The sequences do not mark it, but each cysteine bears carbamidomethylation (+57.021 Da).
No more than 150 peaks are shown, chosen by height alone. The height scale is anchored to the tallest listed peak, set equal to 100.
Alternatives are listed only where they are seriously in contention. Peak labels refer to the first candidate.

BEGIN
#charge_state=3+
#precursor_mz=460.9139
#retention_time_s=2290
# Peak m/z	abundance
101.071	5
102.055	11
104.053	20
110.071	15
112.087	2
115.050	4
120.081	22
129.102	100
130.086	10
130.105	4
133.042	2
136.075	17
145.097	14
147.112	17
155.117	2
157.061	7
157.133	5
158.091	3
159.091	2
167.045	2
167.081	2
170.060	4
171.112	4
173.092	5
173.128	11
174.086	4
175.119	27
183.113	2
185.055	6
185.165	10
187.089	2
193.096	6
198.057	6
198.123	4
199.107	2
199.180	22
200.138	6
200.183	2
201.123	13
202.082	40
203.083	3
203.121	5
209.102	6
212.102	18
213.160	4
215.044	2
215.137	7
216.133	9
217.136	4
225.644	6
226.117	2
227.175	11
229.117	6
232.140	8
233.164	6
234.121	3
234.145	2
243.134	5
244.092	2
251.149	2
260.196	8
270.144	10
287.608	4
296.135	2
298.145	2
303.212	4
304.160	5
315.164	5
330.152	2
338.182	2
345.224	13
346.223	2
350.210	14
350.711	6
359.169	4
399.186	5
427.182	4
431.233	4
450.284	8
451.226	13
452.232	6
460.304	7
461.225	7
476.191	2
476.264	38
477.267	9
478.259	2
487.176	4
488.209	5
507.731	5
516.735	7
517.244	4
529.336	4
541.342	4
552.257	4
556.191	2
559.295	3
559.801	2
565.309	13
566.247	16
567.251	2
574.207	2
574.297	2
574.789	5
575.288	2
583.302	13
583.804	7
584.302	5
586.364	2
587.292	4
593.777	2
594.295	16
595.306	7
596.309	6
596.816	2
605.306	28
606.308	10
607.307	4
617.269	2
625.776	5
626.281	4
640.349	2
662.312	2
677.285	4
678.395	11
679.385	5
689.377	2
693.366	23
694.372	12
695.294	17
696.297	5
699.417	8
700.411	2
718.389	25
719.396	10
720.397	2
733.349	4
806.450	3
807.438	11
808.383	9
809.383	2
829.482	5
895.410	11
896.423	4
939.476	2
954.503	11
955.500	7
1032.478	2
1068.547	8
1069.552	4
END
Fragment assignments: 175.119 is y1+, 303.212 is y2+, 450.284 is y3+, 225.644 is y3++, 565.309 is y4+, 678.395 is y5+, 807.438 is y6+, 954.503 is y7+, 1068.547 is y8+, 583.302 is y9++, 216.133 is b2+, 574.297 is b5+, 158.091 is y1-NH3+, 574.789 is y9-NH3++, 198.123 is b2-H2O+, 199.107 is b2-NH3+, 595.306 is b10-NH3++, 102.055 is imm(E), 112.087 is imm(R-NH3), 120.081 is imm(F), 575.288 is y9-NH3++ isotope, 583.804 is y9++ isotope, 584.302 is y9++ 2nd isotope, 955.500 is y7+ isotope, 1069.552 is y8+ isotope
Possible identities:
1. SKPNFEIDFKR (confident)
Mods: none; Theoretical neutral mass: 1379.7197 Da; Precursor mass error: +0.1 ppm; Cleavages seen: 9 of 10; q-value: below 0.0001; Protein match: Complement component 1 Q subcomponent-binding protein, mitochondrial (100117685, A0A7M7LUB5); Measured neutral mass: 1379.720 Da; Order not fixed by the main ion series: S1-K2
Likely co-fragmented peptide: SNLEMIGR, charge 2, m/z 460.24; its peaks: 202.082 is b2+, 232.140 is y2+, 315.164 is b3+, 345.224 is y3+, 476.264 is y4+, 605.306 is y5+, 718.389 is y6+

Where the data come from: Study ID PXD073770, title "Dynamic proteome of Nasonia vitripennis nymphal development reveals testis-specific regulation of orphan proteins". Sample origin: Nasonia vitripennis. For digestion, trypsin was used. Data acquired on Q Exactive HF.